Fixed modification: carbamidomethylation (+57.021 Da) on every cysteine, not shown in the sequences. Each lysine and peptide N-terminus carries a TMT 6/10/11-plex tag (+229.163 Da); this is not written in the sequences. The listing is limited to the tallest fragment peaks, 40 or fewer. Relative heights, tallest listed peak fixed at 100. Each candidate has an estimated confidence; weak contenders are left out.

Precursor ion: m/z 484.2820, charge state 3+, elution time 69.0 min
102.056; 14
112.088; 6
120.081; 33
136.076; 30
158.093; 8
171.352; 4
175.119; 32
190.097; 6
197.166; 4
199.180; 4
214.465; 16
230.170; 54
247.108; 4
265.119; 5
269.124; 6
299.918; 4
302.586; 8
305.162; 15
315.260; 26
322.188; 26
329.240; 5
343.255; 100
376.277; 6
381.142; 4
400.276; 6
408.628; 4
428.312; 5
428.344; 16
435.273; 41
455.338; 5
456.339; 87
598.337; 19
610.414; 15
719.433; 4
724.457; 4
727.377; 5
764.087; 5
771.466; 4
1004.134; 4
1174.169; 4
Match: LLPGNEYIFR
Chance of being right: 0.99
Mods: only the fixed ones; Mass error: +4.0 ppm; Protein's organism: Mus musculus; Order not shown by the fragments: P3-G4
Identified fragments: 102.06 is E immonium; 112.09 is R-NH3 immonium; 120.08 is F immonium; 136.08 is Y immonium; 158.09 is y1-NH3; 175.12 is y1; 230.17 is cleaved tag; 269.12 is int PGN; 305.16 is y2-NH3; 315.26 is a1; 322.19 is y2; 343.26 is b1; 428.34 is a2; 435.27 is y3; 456.34 is b2; 598.34 is y4; 610.41 is b4; 724.46 is b5; 727.38 is y5

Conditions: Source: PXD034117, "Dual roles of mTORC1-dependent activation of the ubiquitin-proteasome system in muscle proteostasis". The analysed material came from Mus musculus. Conditions of this sample: material: skeletal muscle. Digestion of the proteins employed trypsin. Data were collected on Q Exactive HF.